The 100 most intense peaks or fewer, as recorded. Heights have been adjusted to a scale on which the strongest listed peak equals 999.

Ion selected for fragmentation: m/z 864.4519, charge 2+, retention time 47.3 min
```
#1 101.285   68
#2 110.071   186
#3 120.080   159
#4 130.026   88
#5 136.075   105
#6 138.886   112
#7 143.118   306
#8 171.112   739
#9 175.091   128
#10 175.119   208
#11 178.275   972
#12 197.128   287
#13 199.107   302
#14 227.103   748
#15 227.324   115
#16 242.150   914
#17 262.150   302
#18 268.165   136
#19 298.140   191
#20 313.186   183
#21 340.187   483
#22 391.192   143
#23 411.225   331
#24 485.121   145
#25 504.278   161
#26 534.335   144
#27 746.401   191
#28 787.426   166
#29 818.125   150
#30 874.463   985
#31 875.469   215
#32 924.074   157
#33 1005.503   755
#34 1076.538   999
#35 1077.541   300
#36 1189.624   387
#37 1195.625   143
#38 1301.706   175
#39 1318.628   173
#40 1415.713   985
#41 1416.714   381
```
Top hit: VAAAPELAMGALELESR [confident]
Mods: none; Explained intensity: 74%; Backbone bonds with an ion: 12 of 16; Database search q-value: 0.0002; From protein: Sulfhydryl oxidase 1 (QSOX1, O00391); Position in protein: 558-574; Protein's organism: Homo sapiens; Termini: one end was not made by the enzyme
Fragment assignments: y(1) (175.119) | y(2) (262.150) | y(3) (391.192) | y(4) (504.278) | y(6) (746.401) | y(8) (874.463) | y(9) (1005.503) | y(10) (1076.538) | y(11) (1189.624) | y(13) (1415.713) | b(2) (171.112) | b(3) (242.150) | b(4) (313.186) | a(2) (143.118) | PE-28 internal (199.107) | PE internal (227.103) | APE internal (298.140) | PEL internal (340.187) | APEL internal (411.225) | y(8) iso1 (875.469) | y(10) iso1 (1077.541) | y(13) iso1 (1416.714)

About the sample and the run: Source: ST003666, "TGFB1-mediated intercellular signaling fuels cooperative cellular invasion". The sample under study is from Homo sapiens. Sample details: material: conditioned medium; strain: follower subpopulation. Protein cleavage by trypsin. Precursors were fragmented using HCD; instrument: Thermo Orbitrap Fusion Lumos Tribrid.